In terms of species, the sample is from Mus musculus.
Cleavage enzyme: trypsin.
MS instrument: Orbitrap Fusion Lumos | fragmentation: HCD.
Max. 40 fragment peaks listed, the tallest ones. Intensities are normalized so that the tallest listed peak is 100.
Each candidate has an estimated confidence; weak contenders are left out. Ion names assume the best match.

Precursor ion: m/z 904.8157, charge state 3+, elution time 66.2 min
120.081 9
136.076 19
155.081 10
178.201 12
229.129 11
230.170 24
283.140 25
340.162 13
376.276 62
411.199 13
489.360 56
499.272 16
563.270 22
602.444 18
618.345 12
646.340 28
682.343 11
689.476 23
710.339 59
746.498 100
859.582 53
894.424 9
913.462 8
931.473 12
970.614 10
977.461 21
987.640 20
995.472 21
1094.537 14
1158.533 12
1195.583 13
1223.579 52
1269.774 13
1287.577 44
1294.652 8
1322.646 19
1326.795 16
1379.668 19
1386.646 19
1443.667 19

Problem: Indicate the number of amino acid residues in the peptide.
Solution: Residues: 21.

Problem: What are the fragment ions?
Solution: y5 = 746.498 | y1 = 376.276 | b4 = 710.339 | y2 = 489.360 | y6 = 859.582 | b9-CH4SO = 1223.579 | b9 = 1287.577 | b4-CH4SO = 646.340 | internal-PGQ = 283.140 | whole tag = 230.170 | y4 = 689.476 | b3 = 563.270 | b7-H2O = 977.461 | b7 = 995.472 | y7 = 987.640 | b11-CH4SO = 1379.668 | b10-CH4SO = 1322.646 | Imm-Y = 136.076 | b10 = 1386.646 | b11 = 1443.667 | y3 = 602.444 | b3-CH4SO = 499.272 | y11 = 1326.795 | b8-CH4SO = 1094.537 | y10 = 1269.774 | internal-GPGQ = 340.162 | internal-PGQQ = 411.199 | b8 = 1158.533 | b7-CH4SO = 931.473 | a4 = 682.343 | y7-NH3 = 970.614 | internal-GP = 155.081 | b6 = 894.424 | Imm-F = 120.081

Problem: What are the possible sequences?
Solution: [TMT6plex]-GM[Oxidation]EFPSTYEVGPGQQLGSILK[TMT6plex] [0.99]

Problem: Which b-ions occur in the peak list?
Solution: b3, b4, b6, b7, b8, b9, b10 and b11.

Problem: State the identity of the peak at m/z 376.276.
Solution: m/z: 376.276 | Ion: y1 | Description: the last residue (K), charge 1+

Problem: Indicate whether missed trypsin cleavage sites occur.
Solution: None present.